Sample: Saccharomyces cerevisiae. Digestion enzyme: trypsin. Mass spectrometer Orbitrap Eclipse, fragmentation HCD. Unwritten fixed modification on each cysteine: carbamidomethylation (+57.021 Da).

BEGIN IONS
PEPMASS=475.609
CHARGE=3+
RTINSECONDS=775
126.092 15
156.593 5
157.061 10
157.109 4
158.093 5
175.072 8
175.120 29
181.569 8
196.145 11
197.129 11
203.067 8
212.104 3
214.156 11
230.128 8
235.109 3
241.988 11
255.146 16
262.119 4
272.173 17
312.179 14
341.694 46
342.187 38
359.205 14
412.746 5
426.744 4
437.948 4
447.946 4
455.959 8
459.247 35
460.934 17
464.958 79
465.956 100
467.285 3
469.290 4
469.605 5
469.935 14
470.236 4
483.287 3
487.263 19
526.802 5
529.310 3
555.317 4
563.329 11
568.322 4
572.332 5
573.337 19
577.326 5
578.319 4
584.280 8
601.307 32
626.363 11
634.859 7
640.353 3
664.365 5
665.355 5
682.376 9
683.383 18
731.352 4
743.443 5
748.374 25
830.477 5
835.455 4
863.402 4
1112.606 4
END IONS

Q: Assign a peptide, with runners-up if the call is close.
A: RRPGQSK(ac)LSTPR
Reliability: very strong
Could also be: none close

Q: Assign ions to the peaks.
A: 175.120 y1; 272.173 y2; 573.337 y5; 743.443 y6; 830.477 y7; 1112.606 y10; 634.859 y11^2; 157.109 b2^2; 467.285 b4; 682.376 b6; 341.694 b6^2; 426.744 b7^2; 483.287 b8^2; 526.802 b9^2; 577.326 b10^2; 158.093 y1-NH3; 255.146 y2-NH3; 578.319 b5-NH3; 664.365 b6-H2O; 665.355 b6-NH3; 835.455 b7-NH3; 568.322 b10-H2O^2; 469.605 precursor-H2O^3; 469.935 precursor-NH3^3; 126.092 imm. K(ac)-NH3